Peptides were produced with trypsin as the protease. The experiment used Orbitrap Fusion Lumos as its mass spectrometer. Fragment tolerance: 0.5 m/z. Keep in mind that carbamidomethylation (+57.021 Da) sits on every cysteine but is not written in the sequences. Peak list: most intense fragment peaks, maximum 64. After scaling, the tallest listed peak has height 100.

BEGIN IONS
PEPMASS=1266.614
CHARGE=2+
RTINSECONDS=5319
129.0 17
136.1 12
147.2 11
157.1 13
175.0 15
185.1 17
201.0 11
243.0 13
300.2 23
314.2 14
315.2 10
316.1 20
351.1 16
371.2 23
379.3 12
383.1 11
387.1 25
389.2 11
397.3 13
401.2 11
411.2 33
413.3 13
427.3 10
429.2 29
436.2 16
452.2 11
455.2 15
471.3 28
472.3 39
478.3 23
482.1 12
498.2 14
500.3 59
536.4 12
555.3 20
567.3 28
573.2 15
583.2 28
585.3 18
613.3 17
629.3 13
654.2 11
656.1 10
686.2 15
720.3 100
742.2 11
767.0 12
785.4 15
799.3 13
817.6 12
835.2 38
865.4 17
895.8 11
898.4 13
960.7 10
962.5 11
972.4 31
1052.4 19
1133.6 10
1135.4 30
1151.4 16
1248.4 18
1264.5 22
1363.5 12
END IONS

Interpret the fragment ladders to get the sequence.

The uncharged mass of the precursor at m/z 1266.614 (2+) is 2531.213 Da.

y series from the C-terminal end, starting value H2O + H+ (19.018):
y? 436.2: +417.2 = residues left unassigned
y? 583.2: +147.0 = F
y? 720.3: +137.1 = H
y? 835.2: +114.9 = D
y? 972.4: +137.2 = H
y? 1135.4: +163.0 = Y
y? 1264.5: +129.1 = E
y? 1363.5: +99.0 = V
Beyond the last y ion, up to the whole peptide (MH+): 1168.7 = residues left unassigned

b ions read from the N-terminal end; the starting point is a proton (1.007):
b2 185.1: +184.1 = a gap that fits A + L/I, or P + S (order open)
b3 314.2: +129.1 = E
b4 429.2: +115.0 = D
b5 500.3: +71.1 = A
b6 613.3: +113.0 = L/I
b7 742.2: +128.9 = E
b8 799.3: +57.1 = G
b9 898.4: +99.1 = V

Joining the ladders at b 898.4 and y 1363.5: 271.3 = a gap that fits D + R (order open)

Putting the steps together: [184.1]EDALEGV[271.3]VEYHDHF[417.2]. This is not a full sequence. L stands for leucine or isoleucine, which have the same mass.

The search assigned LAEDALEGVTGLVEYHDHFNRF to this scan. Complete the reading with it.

- LA: calculated 184.121, observed 184.1
- TGL: calculated 271.153, observed 271.3
- NRF: calculated 417.212, observed 417.2
Total: 2531.208 Da calculated, 2531.213 Da from the precursor.

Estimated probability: 0.99
Peak labels: 436.2 y3, 583.2 y4, 720.3 y5, 835.2 y6, 972.4 y7, 1135.4 y8, 1264.5 y9, 1363.5 y10, 960.7 y16^2+, 185.1 b2, 314.2 b3, 429.2 b4, 500.3 b5, 613.3 b6, 742.2 b7, 799.3 b8, 898.4 b9, 411.2 b4-H2O, 482.1 b5-H2O, 157.1 a2, 401.2 a4, 472.3 a5, 585.3 a6, 136.1 Imm-Y